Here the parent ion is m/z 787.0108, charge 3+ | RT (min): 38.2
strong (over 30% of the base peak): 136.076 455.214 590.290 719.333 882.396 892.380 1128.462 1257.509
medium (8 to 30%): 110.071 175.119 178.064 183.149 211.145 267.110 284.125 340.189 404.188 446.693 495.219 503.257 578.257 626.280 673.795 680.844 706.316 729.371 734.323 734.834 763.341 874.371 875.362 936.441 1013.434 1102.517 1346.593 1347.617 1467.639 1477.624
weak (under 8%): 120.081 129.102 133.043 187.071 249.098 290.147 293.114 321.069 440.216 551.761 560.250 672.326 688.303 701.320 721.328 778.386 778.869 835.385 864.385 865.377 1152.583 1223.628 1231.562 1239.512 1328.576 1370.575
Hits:
* EHPDVQGEPIEDMYESVNDR (confidence 99%)
Error: +1.5 ppm | Share of listed intensity explained: 86%
Identified fragments:
175.119,y1
290.147,y2
404.188,y3
503.257,y4
590.290,y5
719.333,y6
882.396,y7
1013.434,y8
1128.462,y9
1257.509,y10
1370.575,y11
1467.639,y12
734.323,y12++
267.110,b2
578.257,b5
706.316,b6
763.341,b7
892.380,b8
446.693,b8++
495.219,b9++
1102.517,b10
551.761,b10++
1231.562,b11
1346.593,b12
673.795,b12++
1477.624,b13
701.320,y6-H2O
864.385,y7-H2O
865.377,y7-NH3
249.098,b2-H2O
560.250,b5-H2O
688.303,b6-H2O
874.371,b8-H2O
875.362,b8-NH3
1328.576,b12-H2O
183.149,internal PI-CO
187.071,internal GE
211.145,internal PI
284.125,internal GEP
293.114,internal YE
340.189,internal EPI
440.216,internal PDVQ
455.214,internal PIED
626.280,internal PDVQGE
110.071,imm(H)
136.076,imm(Y)

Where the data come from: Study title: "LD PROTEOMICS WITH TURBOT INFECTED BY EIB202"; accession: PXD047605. Sample source (organism): Scophthalmus maximus. Digestion was done with trypsin. Fragmentation by HCD; spectra measured on Q Exactive HF.